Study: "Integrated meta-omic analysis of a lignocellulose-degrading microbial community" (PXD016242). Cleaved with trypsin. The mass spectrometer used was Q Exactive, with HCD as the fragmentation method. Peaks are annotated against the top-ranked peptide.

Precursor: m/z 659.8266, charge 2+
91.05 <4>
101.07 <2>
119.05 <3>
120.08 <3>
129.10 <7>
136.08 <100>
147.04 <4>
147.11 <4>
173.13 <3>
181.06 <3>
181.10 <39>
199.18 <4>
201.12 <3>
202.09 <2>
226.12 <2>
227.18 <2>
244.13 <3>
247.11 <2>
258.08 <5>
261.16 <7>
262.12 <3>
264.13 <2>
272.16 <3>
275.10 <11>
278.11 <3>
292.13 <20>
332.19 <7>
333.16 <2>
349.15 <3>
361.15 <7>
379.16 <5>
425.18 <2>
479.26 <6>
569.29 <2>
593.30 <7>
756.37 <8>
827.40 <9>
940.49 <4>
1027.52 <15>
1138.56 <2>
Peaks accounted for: y1 = 147.11, y2 = 261.16, y3 = 332.19, y4 = 479.26, y5 = 593.30, y6 = 756.37, y7 = 827.40, y8 = 940.49, y9 = 1027.52, b2 = 292.13, b3 = 379.16, y1-H2O = 129.10, y2-NH3 = 244.13, y10-NH3 = 1138.56, y10-H2O++ = 569.29, b2-NH3 = 275.10, b3-H2O = 361.15, a2 = 264.13, internal-SL-CO = 173.13, internal-SL = 201.12, internal-NF = 262.12, internal-SLA = 272.16, internal-YN = 278.11, internal-NFA = 333.16, internal-AYN = 349.15, internal-YNF = 425.18, Q immonium = 101.07, F immonium = 120.08, Y immonium = 136.08
Potential peptides:
1. YQSLAYNFANK - near certain, 99%
Chemical formula: C61H87N15O18; Monoisotopic mass: 1317.6354 Da; Precursor mass error: +2.5 ppm; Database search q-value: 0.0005; Taxon: Acetivibrio thermocellus; Residues whose order the peaks leave open: Y1-Q2